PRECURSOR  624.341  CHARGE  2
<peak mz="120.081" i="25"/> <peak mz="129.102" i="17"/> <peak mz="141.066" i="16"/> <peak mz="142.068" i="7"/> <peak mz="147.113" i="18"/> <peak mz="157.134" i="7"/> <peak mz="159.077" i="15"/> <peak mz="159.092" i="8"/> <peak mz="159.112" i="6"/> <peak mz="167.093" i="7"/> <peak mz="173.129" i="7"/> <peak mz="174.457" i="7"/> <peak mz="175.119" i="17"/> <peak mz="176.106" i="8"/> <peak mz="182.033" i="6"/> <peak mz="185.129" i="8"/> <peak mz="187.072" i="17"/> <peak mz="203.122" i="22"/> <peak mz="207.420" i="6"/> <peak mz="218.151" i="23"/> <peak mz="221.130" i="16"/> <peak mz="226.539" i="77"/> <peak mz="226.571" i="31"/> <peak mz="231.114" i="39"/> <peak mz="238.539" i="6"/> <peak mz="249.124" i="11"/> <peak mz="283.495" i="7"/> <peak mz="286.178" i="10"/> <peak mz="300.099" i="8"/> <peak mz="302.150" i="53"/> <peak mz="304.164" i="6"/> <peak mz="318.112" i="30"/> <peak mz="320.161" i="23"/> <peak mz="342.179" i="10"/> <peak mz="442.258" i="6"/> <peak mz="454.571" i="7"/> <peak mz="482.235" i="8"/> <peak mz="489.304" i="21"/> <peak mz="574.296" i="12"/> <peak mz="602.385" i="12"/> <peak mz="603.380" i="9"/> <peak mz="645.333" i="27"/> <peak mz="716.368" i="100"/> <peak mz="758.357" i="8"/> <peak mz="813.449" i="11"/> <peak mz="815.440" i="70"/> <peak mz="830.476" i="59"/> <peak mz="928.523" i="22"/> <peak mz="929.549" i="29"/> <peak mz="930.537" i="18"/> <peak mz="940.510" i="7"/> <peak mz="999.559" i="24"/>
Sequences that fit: {"FTALVAAAQAER": "99%"}
Molecular formula: C55H90N16O17; Monoisotopic mass: 1246.6670 Da; Share of listed intensity explained: 47%; Neutral mass: 1246.667 Da; Residues the ladder does not order: F1-T2, A8-A10
Annotated peaks:
| m/z | ion |
|---|---|
| 120.081 | imm F |
| 157.134 | internal AL-CO |
| 175.119 | y1 |
| 185.129 | internal AL |
| 221.130 | a2 |
| 231.114 | b2-H2O |
| 249.124 | b2 |
| 286.178 | internal TAL |
| 302.150 | b3-H2O |
| 304.164 | y2 |
| 320.161 | b3 |
| 342.179 | internal AAAQ |
| 574.296 | y5 |
| 645.333 | y6 |
| 716.368 | y7 |
| 815.440 | y8 |
| 928.523 | y9 |
| 999.559 | y10 |
Probable second peptide in the scan: ADMVNNLGTIAK, charge 2, m/z 623.83; its peaks: y1 147.113, b2 187.072, y2 218.151, b3 318.112, y5 489.304, y6 602.385, b7 758.357, y8 830.476, y9 929.549

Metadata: Taxonomy: Fomitopsis pinicola. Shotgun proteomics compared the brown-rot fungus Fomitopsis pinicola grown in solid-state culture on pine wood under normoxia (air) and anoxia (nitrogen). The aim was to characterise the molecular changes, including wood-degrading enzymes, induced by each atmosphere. Proteolytic enzyme: trypsin. The mass spectrometer was Orbitrap Exploris 480.